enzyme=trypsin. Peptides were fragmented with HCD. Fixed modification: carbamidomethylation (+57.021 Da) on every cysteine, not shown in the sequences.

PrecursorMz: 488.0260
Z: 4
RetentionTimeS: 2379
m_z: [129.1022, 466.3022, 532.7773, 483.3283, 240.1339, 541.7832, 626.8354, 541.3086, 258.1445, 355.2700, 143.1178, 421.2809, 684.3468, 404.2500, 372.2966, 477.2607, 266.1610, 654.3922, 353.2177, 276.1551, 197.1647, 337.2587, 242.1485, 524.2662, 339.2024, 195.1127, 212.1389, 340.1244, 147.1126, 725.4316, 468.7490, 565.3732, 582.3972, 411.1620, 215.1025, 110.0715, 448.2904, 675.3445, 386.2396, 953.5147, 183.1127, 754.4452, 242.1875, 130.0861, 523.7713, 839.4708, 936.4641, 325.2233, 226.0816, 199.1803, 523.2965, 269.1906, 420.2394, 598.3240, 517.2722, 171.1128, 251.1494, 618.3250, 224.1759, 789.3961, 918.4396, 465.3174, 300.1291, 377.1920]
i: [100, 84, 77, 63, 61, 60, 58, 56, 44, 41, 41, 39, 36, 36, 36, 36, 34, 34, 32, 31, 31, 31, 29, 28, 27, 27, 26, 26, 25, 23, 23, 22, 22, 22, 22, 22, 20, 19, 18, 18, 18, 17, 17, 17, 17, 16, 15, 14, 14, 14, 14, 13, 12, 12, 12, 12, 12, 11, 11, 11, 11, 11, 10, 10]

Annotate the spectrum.
110.0715: imm. H, 129.1022: y(1)-H2O, 130.0861: y(1)-NH3, 143.1178: internal-GL-CO, 147.1126: y(1), 171.1128: internal-GL, 215.1025: internal-VD, 224.1759: b(2)-H2O, 242.1485: internal-LQ, 242.1875: b(2), 251.1494: internal-LH, 258.1445: y(2)-H2O, 266.1610: internal-HK, 276.1551: y(2), 300.1291: internal-NNA, 337.2587: b(3)-H2O, 355.2700: b(3), 386.2396: y(3)-H2O, 404.2500: y(3), 420.2394: y(7)^2, 465.3174: b(4)-H2O, 466.3022: b(4)-NH3, 468.7490: y(8)-NH3^2, 477.2607: y(8)^2, 483.3283: b(4), 523.2965: y(4)-H2O, 532.7773: y(9)-H2O^2, 541.3086: y(4), 541.7832: y(9)^2, 565.3732: b(5)-NH3, 582.3972: b(5), 598.3240: y(10)^2, 618.3250: y(11)-NH3^2, 626.8354: y(11)^2, 654.3922: y(5), 675.3445: y(12)-H2O^2, 684.3468: y(12)^2, 725.4316: y(6), 754.4452: b(7), 789.3961: y(14)-NH3^2, 839.4708: y(7), 953.5147: y(8)

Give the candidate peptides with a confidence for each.
1. KLLQVDGLENNALHKEK 99%

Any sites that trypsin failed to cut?
2 left uncut: after K1 and K15.

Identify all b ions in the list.
b2, b3, b4, b5 and b7.

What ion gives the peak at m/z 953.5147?
m/z 953.5147: y(8), the last 8 residues (NNALHKEK), charge 1+.